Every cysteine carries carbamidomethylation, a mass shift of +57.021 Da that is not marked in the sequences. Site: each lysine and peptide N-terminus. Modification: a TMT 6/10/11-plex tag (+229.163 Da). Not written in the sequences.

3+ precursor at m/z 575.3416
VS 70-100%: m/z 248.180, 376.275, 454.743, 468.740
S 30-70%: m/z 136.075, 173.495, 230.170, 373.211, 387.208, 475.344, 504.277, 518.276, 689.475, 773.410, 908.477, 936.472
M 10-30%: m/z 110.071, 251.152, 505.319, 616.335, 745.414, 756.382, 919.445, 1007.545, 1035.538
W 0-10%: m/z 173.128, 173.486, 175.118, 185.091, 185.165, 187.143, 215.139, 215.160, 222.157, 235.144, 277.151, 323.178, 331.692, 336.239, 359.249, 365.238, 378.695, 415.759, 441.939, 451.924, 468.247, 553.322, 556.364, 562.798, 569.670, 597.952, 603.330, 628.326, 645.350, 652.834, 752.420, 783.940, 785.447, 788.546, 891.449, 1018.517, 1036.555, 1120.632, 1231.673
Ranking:
1. RDSGQYVLTVK (near certain, 99%)
Calculated mass: 1723.0034 Da
Precursor mass error: -0.3 ppm
Matched intensity: 60%
Bond coverage: 7 of 10
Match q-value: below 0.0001
Measured neutral mass: 1723.003 Da
Stretches of unproven order: R1-D2, S3-G4, L8-T9
Fragment matches: 136.08 immonium Y, 187.14 internal LT-CO, 215.14 internal LT, 230.17 tag ion, 251.15 b2^2+, 323.18 b4^2+, 336.24 y4-H2O^2+, 359.25 y1-NH3, 376.28 y1, 378.70 b5-NH3^2+, 387.21 b5^2+, 468.74 b6^2+, 475.34 y2, 518.28 b7^2+, 569.67 prec-NH3^3+, 616.34 b9-H2O^2+, 628.33 b4-NH3, 645.35 b4, 689.48 y4, 745.41 a5, 756.38 b5-NH3, 773.41 b5, 788.55 y5, 908.48 a6, 919.45 b6-NH3, 936.47 b6, 1007.55 a7, 1018.52 b7-NH3, 1035.54 b7

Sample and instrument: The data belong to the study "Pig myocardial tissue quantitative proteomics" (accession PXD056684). The analysed material came from Sus scrofa domesticus. The sample: strain: Large White; material: myocardial tissue. Proteins were proteolysed with trypsin. MS/MS on Orbitrap Fusion, fragmentation by HCD.